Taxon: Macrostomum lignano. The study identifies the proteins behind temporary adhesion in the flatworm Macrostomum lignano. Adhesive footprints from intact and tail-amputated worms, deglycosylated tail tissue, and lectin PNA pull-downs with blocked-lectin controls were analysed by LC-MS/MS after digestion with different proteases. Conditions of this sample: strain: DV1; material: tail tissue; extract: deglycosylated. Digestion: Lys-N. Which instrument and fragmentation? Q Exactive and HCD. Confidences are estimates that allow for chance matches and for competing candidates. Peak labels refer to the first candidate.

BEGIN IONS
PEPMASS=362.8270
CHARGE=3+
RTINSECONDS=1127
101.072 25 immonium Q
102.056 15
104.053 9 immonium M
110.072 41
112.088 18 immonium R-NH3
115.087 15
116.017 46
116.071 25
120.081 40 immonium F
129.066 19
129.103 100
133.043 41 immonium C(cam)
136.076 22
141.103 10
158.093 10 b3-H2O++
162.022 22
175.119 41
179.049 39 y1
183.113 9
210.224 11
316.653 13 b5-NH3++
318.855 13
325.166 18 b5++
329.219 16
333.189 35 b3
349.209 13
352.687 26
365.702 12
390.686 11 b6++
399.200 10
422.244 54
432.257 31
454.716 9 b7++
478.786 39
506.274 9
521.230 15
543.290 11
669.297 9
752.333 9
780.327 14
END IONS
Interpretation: KGFC[+57.0215]RMQC[+57.0215] (confidence 98%)
Modified residues: carbamidomethylation on C4 and carbamidomethylation on C8
Precursor error: +2.1 ppm
Cleavages seen: 4 of 7
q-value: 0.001
Measured neutral mass: 1085.459 Da
Residues the ladder does not order: K1-F3, C4-R5